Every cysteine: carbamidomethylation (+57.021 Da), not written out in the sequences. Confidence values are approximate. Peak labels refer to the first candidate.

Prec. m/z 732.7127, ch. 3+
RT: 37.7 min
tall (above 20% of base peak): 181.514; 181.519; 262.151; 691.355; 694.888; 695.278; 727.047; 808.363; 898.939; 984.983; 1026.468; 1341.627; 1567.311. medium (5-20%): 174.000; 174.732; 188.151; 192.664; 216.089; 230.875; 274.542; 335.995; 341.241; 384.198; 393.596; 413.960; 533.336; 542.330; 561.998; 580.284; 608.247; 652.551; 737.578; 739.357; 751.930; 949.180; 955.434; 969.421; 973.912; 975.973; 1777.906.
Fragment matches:
| m/z | ion |
|---|---|
| 262.151 | y2 +SR |
| 608.247 | y5 +CAD |
| 695.278 | y6 +S |
| 808.363 | y7 +L |
| 955.434 | y8 +F |
| 1026.468 | y9 +A |
| 1341.627 | y12 +PFA |
| 898.939 | y17^2 |
| 984.983 | y19^2 +AT |
| 542.330 | b6 |
| 694.888 | b14^2 |
| 975.973 | y19-18^2 |
Top candidate: VKATAAGQKPFAAFLSCADSR
Reliability: 99%
Molecular formula: C96H154N28O29S | Mass error: +0.2 ppm | Bond coverage: 10 of 20 | Observed mass: 2195.116 Da

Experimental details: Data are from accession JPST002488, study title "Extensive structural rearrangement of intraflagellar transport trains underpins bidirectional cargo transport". The sample under study is from Chlamydomonas reinhardtii. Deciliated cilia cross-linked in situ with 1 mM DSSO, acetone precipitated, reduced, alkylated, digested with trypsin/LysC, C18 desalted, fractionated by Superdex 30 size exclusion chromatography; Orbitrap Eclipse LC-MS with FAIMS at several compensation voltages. Recorded for this sample: strain: CC-4422 (dhc1b-3, mt+); genotype: dhc1b-3 temperature-sensitive dynein-2 heavy chain mutant; material: cilia; treatment: 34 °C for 10 hours, in situ DSSO cross-linking; medium: Tris-acetate-phosphate (TAP); extract: DSSO cross-linked peptides, size exclusion chromatography fraction; fraction: SEC C4. The peptides come from proteins digested with trypsin. Recorded on Orbitrap Eclipse.